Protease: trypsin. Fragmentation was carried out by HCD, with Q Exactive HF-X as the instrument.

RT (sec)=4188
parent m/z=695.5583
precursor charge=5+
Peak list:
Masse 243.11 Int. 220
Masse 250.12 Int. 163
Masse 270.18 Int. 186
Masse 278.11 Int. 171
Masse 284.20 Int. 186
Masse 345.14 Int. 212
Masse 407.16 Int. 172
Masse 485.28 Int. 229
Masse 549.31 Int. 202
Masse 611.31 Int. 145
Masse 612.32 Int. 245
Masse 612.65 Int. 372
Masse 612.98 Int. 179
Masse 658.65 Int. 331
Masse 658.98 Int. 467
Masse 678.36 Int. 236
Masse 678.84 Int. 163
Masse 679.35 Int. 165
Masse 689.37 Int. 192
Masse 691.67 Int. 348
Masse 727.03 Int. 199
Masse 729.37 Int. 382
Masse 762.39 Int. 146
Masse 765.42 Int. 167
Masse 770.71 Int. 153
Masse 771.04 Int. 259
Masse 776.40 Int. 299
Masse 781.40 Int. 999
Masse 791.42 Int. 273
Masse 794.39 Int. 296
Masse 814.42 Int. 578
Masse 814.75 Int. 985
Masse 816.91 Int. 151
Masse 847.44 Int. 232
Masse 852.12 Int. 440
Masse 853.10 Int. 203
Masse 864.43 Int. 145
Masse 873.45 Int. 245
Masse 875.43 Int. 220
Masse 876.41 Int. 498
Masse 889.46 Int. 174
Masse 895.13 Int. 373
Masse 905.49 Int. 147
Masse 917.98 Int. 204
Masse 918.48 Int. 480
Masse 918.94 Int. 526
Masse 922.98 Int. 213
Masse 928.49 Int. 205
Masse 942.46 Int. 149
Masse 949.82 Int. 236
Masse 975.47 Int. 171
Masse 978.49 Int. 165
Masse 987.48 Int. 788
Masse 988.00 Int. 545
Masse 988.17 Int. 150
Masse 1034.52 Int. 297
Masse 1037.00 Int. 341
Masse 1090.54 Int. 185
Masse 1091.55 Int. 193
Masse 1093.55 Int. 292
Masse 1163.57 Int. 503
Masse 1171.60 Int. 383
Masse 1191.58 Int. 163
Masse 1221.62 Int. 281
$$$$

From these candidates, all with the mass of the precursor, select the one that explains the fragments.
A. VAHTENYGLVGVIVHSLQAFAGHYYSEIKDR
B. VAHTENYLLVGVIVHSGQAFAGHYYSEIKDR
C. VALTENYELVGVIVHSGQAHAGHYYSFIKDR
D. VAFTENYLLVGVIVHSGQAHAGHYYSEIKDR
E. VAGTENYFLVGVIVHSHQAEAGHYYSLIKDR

Final answer: C, VALTENYELVGVIVHSGQAHAGHYYSFIKDR. b and y ion matches: 0 for A, 1 for B, 19 for C, 0 for D and 0 for E.

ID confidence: 0.99
Ion assignments: 781.40 -> y21+++, 814.75 -> y22+++ 13C, 987.48 -> y17++, 814.42 -> y22+++, 918.94 -> y16++, 658.98 -> y17+++ 13C, 852.12 -> y23+++, 1171.60 -> y21++, 729.37 -> y19+++, 895.13 -> y24+++, 691.67 -> y18+++, 1037.00 -> y18++, 658.65 -> y17+++, 1093.55 -> y19++, 875.43 -> y15++, 345.14 -> internal-TEN, 928.49 -> y7, 1091.55 -> y8, 270.18 -> internal-LVG, 284.20 -> b3, 407.16 -> internal-ENY, 765.42 -> y6, 678.84 -> y11++, 762.39 -> y20+++, 611.31 -> b6-NH3